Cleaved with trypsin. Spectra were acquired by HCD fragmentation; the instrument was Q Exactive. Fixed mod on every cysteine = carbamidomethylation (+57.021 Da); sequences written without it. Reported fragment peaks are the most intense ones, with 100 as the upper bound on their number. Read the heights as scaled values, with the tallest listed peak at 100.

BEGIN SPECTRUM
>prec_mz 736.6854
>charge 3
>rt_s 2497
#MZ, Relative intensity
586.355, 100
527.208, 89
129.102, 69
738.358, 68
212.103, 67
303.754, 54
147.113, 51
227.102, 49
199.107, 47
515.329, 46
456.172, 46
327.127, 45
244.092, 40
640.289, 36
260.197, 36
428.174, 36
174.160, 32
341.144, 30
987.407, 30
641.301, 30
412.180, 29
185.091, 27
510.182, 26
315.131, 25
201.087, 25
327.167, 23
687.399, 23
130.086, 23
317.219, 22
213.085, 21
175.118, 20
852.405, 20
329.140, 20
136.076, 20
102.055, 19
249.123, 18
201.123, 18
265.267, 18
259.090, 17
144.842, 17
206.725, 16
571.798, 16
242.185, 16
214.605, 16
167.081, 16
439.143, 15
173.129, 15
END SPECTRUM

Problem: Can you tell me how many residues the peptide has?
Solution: It contains 21 residues.

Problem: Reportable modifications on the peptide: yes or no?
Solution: No modifications to list.

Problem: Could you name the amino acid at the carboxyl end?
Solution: Lysine (K).

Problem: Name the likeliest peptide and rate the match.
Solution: DPNEAIPESNPNDQTPTAGLK
Probability correct: 99%

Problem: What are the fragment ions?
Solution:
y6: 586.355
b5: 527.208
y1-H2O: 129.102
y1: 147.113
b4: 456.172
b3: 327.127
b6: 640.289
y2: 260.197
a4: 428.174
PNE internal: 341.144
PNEA internal: 412.180
a2: 185.091
b5-NH3: 510.182
NEA internal: 315.131
QTP internal: 327.167
y7: 687.399
y1-NH3: 130.086
y3: 317.219
b2: 213.085
imm(E): 102.055
y2-H2O: 242.185
b4-NH3: 439.143

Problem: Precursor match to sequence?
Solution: Referenced to the computed m/z of 736.6853, the error is +0.1 ppm.